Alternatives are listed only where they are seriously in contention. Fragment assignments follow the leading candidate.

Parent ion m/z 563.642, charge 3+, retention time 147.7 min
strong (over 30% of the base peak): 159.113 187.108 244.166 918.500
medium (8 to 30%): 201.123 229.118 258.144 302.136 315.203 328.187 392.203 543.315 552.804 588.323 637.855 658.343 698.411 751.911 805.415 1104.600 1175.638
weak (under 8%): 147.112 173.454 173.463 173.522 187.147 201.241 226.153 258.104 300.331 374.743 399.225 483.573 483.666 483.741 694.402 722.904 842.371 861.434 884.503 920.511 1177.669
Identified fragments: 147.112 (y1), 244.166 (y2), 315.203 (y3), 543.315 (y5), 658.343 (y6), 805.415 (y7), 918.500 (y8), 1104.600 (y9), 552.804 (y9^2), 1175.638 (y10), 588.323 (y10^2), 637.855 (y11^2), 694.402 (y12^2), 751.911 (y13^2), 187.108 (b2), 302.136 (b3), 884.503 (b8), 159.113 (a2), 201.123 (int DL-CO), 229.118 (int DL), 258.144 (int AK(+58.01)), 328.187 (int VDL), 399.225 (int DLVA)
Candidate: SVDLVAK(+58.01)LFDEVAPK
Conf.: medium, 75%

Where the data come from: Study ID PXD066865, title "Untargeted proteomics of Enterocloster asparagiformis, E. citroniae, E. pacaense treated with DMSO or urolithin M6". Experimental condition: material: cell lysate; treatment: vehicle (DMSO); time: 4 h. Proteolysis: trypsin. Spectra from Orbitrap Fusion.